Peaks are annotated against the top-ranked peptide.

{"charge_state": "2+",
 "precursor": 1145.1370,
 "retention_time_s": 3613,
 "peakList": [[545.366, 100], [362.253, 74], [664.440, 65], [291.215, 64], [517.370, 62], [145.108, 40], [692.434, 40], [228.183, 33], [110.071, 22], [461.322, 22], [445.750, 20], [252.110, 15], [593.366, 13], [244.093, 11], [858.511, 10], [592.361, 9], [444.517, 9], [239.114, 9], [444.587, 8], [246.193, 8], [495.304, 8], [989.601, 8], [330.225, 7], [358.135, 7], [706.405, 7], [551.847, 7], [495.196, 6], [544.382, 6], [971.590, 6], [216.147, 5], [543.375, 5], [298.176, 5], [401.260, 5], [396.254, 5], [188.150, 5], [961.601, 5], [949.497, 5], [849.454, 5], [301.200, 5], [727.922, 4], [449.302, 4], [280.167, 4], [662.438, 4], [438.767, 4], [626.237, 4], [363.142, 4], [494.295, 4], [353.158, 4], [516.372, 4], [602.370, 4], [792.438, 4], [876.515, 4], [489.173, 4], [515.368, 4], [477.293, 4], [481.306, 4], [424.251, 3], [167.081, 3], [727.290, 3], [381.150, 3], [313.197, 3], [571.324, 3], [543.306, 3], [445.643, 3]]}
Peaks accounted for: 291.215 = y1 +K[+144.1021]; 362.253 = y2 +A; 461.322 = y3 +V; 592.361 = y4 +M; 706.405 = y5 +N; 949.497 = y7 +NE; 216.147 = b1 +[+144.1021]-A; 545.366 = b3 +GK[+144.1021]; 692.434 = b4 +F; 876.515 = b6 +PS; 989.601 = b7 +L; 551.847 = b8++ +L; 602.370 = b9++ +T; 727.922 = b11++ +HN; 792.438 = b12++ +E; 858.511 = b6-H2O; 971.590 = b7-H2O; 593.366 = b9-H2O++; 188.150 = a1; 517.370 = a3; 664.440 = a4; 239.114 = int. TH; 244.093 = int. NE; 252.110 = int. HN; 280.167 = int. PSL-H2O; 298.176 = int. PSL; 330.225 = int. GK[+144.1021]; 353.158 = int. THN; 358.135 = int. NEN; 363.142 = int. HNE-H2O; 381.150 = int. HNE; 477.293 = int. GK[+144.1021]F; 489.173 = int. NENM; 495.196 = int. HNEN; 110.071 = Imm-H; 145.108 = whole tag
Plausible peptides:
1. [+144.1021]-AGK[+144.1021]FPSLLTHNENMVAK[+144.1021], secure
Modified residues: an iTRAQ 4-plex tag on the N-terminus, an iTRAQ 4-plex tag on K3 and an iTRAQ 4-plex tag on K17
Explained intensity: 79%
Cleavages seen: 14 of 16
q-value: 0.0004
Protein: Large ribosomal subunit protein uL1 (RPL10A, P62906)
Location: 131-147

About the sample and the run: Species: Homo sapiens. The sample: strain: HCT116; material: cells; health: colorectal cancer; itraq mix: metastatic clone (116, 117) vs non-metastatic parent clone (114, 115). Protein cleavage by trypsin. MS/MS acquired on LTQ Orbitrap Velos.